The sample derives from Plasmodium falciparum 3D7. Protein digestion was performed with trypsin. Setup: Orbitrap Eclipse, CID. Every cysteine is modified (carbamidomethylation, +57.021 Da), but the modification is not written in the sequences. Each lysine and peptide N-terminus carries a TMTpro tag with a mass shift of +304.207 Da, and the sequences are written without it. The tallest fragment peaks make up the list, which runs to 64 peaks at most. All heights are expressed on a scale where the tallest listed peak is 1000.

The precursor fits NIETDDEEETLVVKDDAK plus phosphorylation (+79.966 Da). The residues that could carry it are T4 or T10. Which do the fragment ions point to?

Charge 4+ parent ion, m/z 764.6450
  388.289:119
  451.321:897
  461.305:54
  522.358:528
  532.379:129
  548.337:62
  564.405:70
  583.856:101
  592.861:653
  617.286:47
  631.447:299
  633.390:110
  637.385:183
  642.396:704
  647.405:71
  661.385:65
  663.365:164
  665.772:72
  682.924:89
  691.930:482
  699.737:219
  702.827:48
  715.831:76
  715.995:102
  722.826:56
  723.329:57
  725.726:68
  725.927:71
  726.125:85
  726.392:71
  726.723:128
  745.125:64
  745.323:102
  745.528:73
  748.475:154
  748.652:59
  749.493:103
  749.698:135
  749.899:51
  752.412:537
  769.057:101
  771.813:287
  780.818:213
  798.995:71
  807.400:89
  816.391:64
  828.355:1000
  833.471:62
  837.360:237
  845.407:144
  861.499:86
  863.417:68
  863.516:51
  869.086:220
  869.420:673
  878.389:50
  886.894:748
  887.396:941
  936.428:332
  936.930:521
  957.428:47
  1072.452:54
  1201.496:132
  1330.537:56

The assignment to T4 agrees with y9++ at 798.995, b7 at 1201.496 and b8 at 1330.537, while the assignment to T10 does not. The site of modification is T4; the peptide is NIET(+79.97)DDEEETLVVKDDAK.

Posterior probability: 99%
Assignments: {"451.32": "y1", "642.40": "y6++", "592.86": "y5++", "752.41": "y4", "522.36": "y2", "691.93": "y7++", "631.45": "internal VVK", "637.39": "y3", "663.37": "internal KDD", "748.48": "y8++", "1201.50": "b7", "633.39": "a3", "583.86": "y5-H2O++", "682.92": "y7-H2O++", "647.41": "internal VKD", "799.00": "y9++", "661.39": "b3", "1330.54": "b8", "1072.45": "b6", "863.52": "y10++", "957.43": "b5"}